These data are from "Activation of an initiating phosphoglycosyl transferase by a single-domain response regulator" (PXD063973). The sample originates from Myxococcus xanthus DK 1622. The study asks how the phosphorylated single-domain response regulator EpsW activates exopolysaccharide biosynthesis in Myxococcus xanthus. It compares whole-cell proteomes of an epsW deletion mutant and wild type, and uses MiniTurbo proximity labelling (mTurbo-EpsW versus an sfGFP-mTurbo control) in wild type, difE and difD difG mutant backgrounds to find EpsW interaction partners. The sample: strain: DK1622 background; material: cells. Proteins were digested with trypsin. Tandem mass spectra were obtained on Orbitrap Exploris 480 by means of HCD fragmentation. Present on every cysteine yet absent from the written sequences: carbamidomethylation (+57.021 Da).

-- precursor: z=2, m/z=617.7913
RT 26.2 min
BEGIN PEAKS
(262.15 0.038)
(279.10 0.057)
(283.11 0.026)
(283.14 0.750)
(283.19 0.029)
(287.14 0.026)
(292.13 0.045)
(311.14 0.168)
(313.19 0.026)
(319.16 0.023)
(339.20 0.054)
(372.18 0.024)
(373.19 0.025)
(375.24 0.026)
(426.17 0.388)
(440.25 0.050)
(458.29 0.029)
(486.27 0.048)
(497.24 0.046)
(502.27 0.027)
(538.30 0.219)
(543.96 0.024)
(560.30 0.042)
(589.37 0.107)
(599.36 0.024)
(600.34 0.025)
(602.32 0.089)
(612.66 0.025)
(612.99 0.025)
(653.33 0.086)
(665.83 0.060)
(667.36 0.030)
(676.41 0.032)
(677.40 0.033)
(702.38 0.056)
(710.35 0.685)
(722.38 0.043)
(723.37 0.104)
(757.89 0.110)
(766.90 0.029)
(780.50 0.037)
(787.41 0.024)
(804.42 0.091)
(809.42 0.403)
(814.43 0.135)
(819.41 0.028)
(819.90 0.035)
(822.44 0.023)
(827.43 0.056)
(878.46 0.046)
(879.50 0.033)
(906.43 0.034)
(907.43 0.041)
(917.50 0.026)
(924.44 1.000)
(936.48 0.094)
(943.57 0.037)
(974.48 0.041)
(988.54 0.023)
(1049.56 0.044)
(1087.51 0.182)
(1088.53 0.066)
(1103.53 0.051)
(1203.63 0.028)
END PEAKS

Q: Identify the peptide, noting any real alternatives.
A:
1. FYDVGDYLSR	near certain

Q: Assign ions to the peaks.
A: 262.15: y2; 279.10: int YD; 283.14: a2; 311.14: b2; 375.24: y3; 426.17: b3; 538.30: y4; 653.33: y5; 710.35: y6; 809.42: y7; 906.43: y8-H2O; 924.44: y8; 1087.51: y9

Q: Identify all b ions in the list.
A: b2 and b3.

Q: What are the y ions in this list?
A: y2, y3, y4, y5, y6, y7, y8 and y9.